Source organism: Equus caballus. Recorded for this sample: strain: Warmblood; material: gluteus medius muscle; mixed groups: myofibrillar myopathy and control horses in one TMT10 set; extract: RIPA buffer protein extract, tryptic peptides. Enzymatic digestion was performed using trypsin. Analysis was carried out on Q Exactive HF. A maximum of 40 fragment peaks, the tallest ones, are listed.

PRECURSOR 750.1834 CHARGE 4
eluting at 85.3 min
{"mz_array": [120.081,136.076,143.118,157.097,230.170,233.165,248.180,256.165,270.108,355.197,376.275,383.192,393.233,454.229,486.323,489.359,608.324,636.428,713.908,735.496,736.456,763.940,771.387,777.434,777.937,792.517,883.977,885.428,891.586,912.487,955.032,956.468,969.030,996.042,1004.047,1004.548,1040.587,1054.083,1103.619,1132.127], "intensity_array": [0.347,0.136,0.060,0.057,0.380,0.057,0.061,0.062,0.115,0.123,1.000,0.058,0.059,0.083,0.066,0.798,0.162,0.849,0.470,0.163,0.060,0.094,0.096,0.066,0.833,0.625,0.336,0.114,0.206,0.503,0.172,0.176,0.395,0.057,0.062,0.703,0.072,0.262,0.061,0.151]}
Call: [+229.1629]-YNTYGGALK[+229.1629]QPDGIAVVGVFLK[+229.1629]
Posterior probability: 0.99
Mods: a TMT 6/10/11-plex tag on the N-terminus, a TMT 6/10/11-plex tag on K9 and a TMT 6/10/11-plex tag on K22
Formula: C132[13C]12H228N29[15N]3O36
Monoisotopic mass: 2996.7308 Da
Precursor mass error: -8.8 ppm
Share of listed intensity explained: 92%
Measured neutral mass: 2996.704 Da
Labelled peaks:
  120.081 imm(F)
  136.076 imm(Y)
  157.097 VG internal
  230.170 intact tag
  256.165 VVG internal
  270.108 PDG internal
  376.275 y1
  383.192 PDGI internal
  393.233 b1
  454.229 PDGIA internal
  486.323 K[+229.1629]Q internal
  489.359 y2
  608.324 b3
  636.428 y3
  713.908 b9^2
  735.496 y4
  771.387 b4
  777.937 b10^2
  792.517 y5
  883.977 b12^2
  885.428 b6
  891.586 y6
  912.487 b13^2
  956.468 b7
  969.030 b14^2
  996.042 b15-NH3^2
  1004.548 b15^2
  1054.083 b16^2
  1103.619 b17^2
  1132.127 b18^2